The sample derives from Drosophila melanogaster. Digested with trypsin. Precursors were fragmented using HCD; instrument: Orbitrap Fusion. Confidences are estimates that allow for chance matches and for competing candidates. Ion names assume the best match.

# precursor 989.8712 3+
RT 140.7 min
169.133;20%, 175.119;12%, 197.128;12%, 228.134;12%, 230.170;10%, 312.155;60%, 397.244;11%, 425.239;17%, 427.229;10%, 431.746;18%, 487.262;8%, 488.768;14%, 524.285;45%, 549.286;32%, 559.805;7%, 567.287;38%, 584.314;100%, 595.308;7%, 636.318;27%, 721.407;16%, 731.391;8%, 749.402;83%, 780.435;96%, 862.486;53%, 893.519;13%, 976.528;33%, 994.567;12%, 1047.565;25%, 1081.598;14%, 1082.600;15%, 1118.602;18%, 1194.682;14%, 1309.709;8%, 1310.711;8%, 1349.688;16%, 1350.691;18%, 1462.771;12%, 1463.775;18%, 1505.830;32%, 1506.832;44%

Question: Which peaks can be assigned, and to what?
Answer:
y1: 175.12
y4: 487.26
y5: 584.31
y7: 780.44
y8: 893.52
y9: 994.57
y10: 1081.60
y11: 1194.68
y12: 1309.71
y14: 1505.83
b3: 549.29
b4: 636.32
b5: 749.40
b6: 862.49
b7: 976.53
b8: 1047.57
b9: 1118.60
b12: 1349.69
b13: 1462.77
y5-NH3: 567.29
b5-H2O: 731.39
a5: 721.41
int(PV-CO): 169.13
int(PV): 197.13
int(LN): 228.13
int(PVD): 312.16
int(LPVD): 425.24
intact tag: 230.17
y10 13C: 1082.60
y12 13C: 1310.71
b12 13C: 1350.69
b13 13C: 1463.78
y14 13C: 1506.83

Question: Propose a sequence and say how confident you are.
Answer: {"(tmt)-GFDSLLNAASSGLPVDLSTLPVPPSQR": "firm"}